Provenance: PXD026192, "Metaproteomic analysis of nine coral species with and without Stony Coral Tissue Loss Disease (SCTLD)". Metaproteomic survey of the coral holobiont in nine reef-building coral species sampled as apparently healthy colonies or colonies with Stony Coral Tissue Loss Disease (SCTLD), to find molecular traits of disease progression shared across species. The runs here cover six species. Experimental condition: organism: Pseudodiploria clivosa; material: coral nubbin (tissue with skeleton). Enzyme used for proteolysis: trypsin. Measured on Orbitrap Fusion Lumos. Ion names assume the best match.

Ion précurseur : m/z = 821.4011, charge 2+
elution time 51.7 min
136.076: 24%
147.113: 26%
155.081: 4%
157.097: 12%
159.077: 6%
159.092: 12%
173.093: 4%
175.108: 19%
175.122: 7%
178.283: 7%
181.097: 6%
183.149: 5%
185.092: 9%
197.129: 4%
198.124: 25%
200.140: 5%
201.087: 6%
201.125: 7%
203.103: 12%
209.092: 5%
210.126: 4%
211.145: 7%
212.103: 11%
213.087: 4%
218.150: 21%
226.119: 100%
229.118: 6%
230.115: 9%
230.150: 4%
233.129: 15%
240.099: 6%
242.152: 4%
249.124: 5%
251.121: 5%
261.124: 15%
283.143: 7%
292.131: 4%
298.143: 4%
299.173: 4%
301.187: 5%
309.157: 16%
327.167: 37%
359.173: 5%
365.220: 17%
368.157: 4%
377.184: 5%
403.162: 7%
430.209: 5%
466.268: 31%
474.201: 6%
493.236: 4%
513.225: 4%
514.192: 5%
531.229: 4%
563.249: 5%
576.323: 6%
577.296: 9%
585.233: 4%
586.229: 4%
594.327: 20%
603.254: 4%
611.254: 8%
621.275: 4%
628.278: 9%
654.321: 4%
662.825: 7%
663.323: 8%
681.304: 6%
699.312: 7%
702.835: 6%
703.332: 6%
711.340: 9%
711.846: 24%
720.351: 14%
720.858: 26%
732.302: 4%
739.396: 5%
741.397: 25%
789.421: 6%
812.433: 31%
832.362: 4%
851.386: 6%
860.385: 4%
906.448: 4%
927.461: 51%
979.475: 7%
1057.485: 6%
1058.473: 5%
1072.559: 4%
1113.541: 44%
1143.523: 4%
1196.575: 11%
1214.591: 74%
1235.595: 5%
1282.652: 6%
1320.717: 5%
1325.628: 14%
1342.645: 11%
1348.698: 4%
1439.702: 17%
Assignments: y1 = 147.11, y2 = 218.15, y3 = 365.22, y4 = 466.27, y5 = 594.33, y6 = 741.40, y7 = 812.43, y8 = 927.46, y9 = 1113.54, y10 = 1214.59, y11 = 1342.65, y12 = 1439.70, y12^2 = 720.35, b2 = 203.10, y2-H2O = 200.14, y2-NH3 = 201.13, y5-NH3 = 577.30, y10-H2O = 1196.58, y11-NH3 = 1325.63, y11-H2O^2 = 662.83, y12-NH3^2 = 711.85, b2-H2O = 185.09, a2 = 175.11, internal PQ-CO = 198.12, internal QT-H2O = 212.10, internal PQ = 226.12, internal QT = 230.12, internal TF = 249.12, internal TPQ-H2O = 309.16, internal TPQ = 327.17, internal FQT-H2O = 359.17, internal FQT = 377.18, internal TWN(deam) = 403.16, internal TWN(deam)A = 474.20, internal PQTWN(deam) = 628.28, internal PQTWN(deam)A = 699.31, immonium W = 159.09, y11-H2O^2 isotope = 663.32
Proposed sequence: TTPQTWN(deam)AFQTFAK
How sure: 0.99
Error: +2.5 ppm | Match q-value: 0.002 | Observed mass: 1640.788 Da